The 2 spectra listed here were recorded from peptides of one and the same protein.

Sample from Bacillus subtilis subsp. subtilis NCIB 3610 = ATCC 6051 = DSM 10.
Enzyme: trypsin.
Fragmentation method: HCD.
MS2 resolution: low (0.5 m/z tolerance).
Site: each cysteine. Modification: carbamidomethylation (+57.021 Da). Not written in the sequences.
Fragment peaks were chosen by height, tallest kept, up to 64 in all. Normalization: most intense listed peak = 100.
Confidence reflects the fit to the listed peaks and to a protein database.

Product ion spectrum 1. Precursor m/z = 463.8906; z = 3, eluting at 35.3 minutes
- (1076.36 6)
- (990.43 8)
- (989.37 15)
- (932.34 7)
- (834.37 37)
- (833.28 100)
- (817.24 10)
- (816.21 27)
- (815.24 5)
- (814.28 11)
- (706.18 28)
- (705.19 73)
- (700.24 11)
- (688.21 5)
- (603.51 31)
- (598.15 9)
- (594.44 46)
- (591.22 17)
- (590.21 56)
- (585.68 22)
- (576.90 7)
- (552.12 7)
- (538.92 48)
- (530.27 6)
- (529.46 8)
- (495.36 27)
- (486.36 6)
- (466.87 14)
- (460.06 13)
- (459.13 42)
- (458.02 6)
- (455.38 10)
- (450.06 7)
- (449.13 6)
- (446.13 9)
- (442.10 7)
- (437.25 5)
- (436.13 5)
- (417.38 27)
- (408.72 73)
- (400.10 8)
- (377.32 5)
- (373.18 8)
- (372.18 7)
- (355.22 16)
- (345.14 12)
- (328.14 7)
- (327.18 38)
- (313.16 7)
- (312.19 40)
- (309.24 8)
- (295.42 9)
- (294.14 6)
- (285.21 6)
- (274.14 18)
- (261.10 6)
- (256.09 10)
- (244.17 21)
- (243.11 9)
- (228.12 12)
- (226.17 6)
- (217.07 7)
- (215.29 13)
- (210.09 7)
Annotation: y2 312.19 | y3 459.13 | y4 590.21 | y5 705.19 | y6 833.28 | y6^2+ 417.38 | y7 932.34 | y7^2+ 466.87 | y8 989.37 | y8^2+ 495.36 | y9 1076.36 | y9^2+ 538.92 | y10^2+ 603.51 | y2-H2O 294.14 | y3-NH3 442.10 | y5-NH3 688.21 | y3 13C 460.06 | y4 13C 591.22 | y5 13C 706.18 | y6 13C 834.37 | y8 13C 990.43
Suggested sequence: ALESGVQDMFHR (high)

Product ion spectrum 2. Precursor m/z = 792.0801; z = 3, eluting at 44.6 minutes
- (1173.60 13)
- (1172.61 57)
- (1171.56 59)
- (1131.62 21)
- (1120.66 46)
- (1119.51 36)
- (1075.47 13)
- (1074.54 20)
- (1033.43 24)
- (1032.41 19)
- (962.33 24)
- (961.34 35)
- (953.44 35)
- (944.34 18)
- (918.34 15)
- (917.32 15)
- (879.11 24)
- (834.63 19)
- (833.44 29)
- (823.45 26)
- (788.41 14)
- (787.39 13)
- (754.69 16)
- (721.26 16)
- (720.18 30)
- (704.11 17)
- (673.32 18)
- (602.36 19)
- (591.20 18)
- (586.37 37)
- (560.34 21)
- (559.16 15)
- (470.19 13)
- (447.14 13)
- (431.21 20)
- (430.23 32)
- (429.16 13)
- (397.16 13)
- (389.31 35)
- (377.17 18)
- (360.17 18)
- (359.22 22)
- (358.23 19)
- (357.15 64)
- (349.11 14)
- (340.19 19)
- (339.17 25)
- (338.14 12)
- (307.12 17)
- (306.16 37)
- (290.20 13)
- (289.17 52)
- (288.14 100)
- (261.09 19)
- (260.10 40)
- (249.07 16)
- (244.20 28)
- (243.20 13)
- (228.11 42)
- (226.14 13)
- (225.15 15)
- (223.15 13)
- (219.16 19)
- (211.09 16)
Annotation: y3 389.31 | y5 591.20 | y6 720.18 | y7 833.44 | y8 961.34 | y9 1074.54 | y10 1171.56 | y10^2+ 586.37 | y14^2+ 823.45 | y16^2+ 953.44 | b2 228.11 | b3 357.15 | b4 470.19 | b10^2+ 602.36 | b2-NH3 211.09 | b3-H2O 339.17 | y19^3+ or y13^2+ 754.69 | b3 13C 358.23 | y6 13C 721.26 | y7 13C 834.63 | y8 13C 962.33 | y9 13C 1075.47
Suggested sequence: INELMQHISHPLQIESDITR (high)

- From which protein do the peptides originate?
  ComE operon protein 4 (comER, P39696).

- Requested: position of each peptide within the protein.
  INELMQHISHPLQIESDITR (144-163), ALESGVQDMFHR (240-251).

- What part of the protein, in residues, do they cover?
  12% of the sequence (32 out of 273 residues).